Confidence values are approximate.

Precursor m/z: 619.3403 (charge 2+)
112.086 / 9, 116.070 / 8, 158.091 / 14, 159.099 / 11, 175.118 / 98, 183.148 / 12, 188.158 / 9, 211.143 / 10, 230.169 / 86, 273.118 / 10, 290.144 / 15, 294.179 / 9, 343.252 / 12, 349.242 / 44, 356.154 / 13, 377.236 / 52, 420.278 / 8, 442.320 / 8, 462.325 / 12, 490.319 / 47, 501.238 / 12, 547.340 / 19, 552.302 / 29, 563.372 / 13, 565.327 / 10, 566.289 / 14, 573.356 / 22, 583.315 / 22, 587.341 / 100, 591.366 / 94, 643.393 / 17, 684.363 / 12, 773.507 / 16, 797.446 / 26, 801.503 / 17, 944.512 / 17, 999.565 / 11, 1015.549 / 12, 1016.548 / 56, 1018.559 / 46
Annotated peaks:
y1	175.118
y2	290.144
b1	377.236
b2	490.319
b3	591.366
b5	801.503
y1-NH3	158.091
y2-NH3	273.118
y5-CH4SO	583.315
y6-CH4SO	684.363
y7-CH4SO	797.446
b3-H2O	573.356
b7-CH4SO	999.565
a1	349.242
a2	462.325
a3	563.372
a5	773.507
precursor-CH4SO^2	587.341
int PL-CO	183.148
int PL	211.143
imm R-NH3	112.086
cleaved tag	230.169
Suggested sequence: [TMT6plex]-FLTPLM[Oxidation]DR
Probability: 99%
Modifications: a TMT 6/10/11-plex tag on the N-terminus and oxidation on M6
Elemental formula: C53[13C]4H93N12[15N]O15S
Calculated mass: 1236.6739 Da
Precursor error: -6.4 ppm
Matched intensity: 71%
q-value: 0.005
Residues whose order the peaks leave open: P4-L5

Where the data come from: The proteins were cleaved with trypsin. Precursor fragmentation: HCD.